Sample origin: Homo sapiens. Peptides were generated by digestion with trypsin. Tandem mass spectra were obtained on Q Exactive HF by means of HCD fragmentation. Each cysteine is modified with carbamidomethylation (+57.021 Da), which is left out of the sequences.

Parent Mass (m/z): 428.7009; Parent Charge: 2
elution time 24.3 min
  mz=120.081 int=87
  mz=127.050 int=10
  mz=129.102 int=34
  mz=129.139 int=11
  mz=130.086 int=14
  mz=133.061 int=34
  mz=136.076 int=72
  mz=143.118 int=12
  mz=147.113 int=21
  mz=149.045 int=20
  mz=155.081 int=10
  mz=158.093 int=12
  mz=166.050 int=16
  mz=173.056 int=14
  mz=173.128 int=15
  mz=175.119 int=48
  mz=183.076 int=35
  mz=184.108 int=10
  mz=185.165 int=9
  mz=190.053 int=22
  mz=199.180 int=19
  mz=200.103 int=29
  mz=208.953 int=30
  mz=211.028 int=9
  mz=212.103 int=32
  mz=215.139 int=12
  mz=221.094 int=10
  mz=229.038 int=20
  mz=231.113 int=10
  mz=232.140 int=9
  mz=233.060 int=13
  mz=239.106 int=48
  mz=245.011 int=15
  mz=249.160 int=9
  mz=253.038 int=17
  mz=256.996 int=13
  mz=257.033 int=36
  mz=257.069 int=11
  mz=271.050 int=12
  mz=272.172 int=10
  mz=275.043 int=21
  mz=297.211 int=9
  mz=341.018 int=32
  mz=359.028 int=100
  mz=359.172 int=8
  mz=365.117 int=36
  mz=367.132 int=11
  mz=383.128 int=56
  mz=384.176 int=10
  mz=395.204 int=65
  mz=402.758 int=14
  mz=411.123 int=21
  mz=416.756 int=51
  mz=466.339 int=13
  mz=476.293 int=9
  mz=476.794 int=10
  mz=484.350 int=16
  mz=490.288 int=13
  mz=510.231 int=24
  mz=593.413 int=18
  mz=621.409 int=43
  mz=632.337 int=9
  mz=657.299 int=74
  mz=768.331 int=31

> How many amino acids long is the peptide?
7 amino acid residues.

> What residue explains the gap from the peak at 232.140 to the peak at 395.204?
That is a gap of 163.064, so it matches tyrosine (Y) (residue mass 163.063).

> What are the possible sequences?
AQFDYGR
How sure: firm, 98%

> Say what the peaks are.
120.081 immonium F; 657.299 y5; 136.076 immonium Y; 395.204 y3; 175.119 y1; 183.076 b2-17; 768.331 y6-17; 200.103 b2; 510.231 y4; 158.093 y1-17; 384.176 y6-18^2; 232.140 y2

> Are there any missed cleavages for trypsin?
None present.

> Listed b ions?
b2.